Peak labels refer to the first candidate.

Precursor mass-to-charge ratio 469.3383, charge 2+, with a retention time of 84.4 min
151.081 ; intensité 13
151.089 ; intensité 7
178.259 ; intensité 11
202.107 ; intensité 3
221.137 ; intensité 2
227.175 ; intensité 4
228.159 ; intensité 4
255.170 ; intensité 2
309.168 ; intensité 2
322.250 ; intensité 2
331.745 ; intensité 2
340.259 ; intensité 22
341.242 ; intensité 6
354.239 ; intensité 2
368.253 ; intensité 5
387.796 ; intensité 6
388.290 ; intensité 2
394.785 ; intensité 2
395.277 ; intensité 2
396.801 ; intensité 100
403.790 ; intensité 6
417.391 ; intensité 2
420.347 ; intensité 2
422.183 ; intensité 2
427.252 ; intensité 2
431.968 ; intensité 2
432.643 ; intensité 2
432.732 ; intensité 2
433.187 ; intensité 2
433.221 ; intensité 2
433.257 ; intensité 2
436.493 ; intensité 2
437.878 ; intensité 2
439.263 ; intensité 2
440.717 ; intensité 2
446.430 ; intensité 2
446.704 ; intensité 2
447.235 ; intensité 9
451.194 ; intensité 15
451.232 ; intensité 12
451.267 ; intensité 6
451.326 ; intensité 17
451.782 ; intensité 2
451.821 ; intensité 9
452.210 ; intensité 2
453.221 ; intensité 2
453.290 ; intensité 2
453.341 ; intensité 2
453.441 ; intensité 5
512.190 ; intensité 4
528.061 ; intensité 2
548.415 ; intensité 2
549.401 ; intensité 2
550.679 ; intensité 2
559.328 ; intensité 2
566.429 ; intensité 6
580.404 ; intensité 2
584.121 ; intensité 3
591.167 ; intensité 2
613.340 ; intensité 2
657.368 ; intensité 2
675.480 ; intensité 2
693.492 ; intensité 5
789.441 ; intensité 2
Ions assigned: 255.170 is b2 +[+42.0106]-VL | 368.253 is b3 +L | 580.404 is b5 +LV | 693.492 is b6 +I | 675.480 is b6-18 | 227.175 is a2 | 340.259 is a3
Best hit: [+42.0106]-VLLLVILI, 0.15 / [+42.0106]-VLLLVLIL, 0.15 / [+42.0106]-VIILVIIL, 0.15 / [+42.0106]-VLLLVILL, 0.15
Mass alone cannot separate the I and L versions.
Precursor neutral mass: 936.662 Da

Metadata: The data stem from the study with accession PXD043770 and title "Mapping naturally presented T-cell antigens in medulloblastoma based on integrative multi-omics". The sample originates from Homo sapiens. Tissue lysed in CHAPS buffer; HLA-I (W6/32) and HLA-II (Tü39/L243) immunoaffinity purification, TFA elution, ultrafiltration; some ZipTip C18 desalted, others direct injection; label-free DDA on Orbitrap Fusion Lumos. Recorded for this sample: material: brain tumor tissue; clinical group: medulloblastoma; extract: HLA class I immunoprecipitation (W6/32). Protease digestion: not performed. Instrument: Orbitrap Fusion Lumos; fragmentation: CID.